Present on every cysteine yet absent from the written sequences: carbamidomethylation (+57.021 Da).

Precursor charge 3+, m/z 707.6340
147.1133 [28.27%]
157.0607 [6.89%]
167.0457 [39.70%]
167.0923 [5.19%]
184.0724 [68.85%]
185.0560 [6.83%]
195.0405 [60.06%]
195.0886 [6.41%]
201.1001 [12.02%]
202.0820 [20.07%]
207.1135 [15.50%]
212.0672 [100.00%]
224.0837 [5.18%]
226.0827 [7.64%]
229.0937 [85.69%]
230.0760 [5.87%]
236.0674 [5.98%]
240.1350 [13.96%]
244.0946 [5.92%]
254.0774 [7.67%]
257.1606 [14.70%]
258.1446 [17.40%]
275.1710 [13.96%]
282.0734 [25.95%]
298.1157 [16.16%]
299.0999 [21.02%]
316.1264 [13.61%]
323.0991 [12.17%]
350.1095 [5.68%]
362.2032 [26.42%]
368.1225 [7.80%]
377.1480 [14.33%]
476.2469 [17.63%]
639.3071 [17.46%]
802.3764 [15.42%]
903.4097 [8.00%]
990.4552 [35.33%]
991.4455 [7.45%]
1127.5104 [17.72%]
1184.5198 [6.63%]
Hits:
- NNSSSFNDAGHSTYYNSQK [near certain]
PTMs: none
Formula: C88H125N27O35
Monoisotopic mass: 2119.8831 Da
Precursor mass error: -1.4 ppm
Explained intensity: 72%
Bonds covered: 12 of 18
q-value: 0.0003
Protein: Small ribosomal subunit protein bS18m (SMACR_02695, A0A8S8ZZX0)
Position in protein: 84-102
Organism: Sordaria macrospora
Identified fragments: b2-NH3 = 212.0672 | b2 = 229.0937 | internal NS-H2O = 184.0724 | y8 = 990.4552 | y1 = 147.1133 | y3 = 362.2032 | b3-NH3 = 299.0999 | internal NS = 202.0820 | y9 = 1127.5104 | y4 = 476.2469 | y5 = 639.3071 | y2-NH3 = 258.1446 | b3-H2O = 298.1157 | y6 = 802.3764 | y2-H2O = 257.1606 | internal FND = 377.1480 | y2 = 275.1710 | b3 = 316.1264 | a2 = 201.1001 | y7 = 903.4097 | y10 = 1184.5198 | internal GH = 195.0886 | internal DAG = 244.0946 | internal ND = 230.0760 | internal GH-CO = 167.0923

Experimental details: Organism: Sordaria macrospora. Recorded for this sample: material: mycelium, biotin affinity-enriched proteins; medium: Biomalt maize medium. Proteins were cut into peptides with trypsin. Measured on Q Exactive HF. Fragment peaks have been charge-reduced to 1+ wherever their charge could be determined.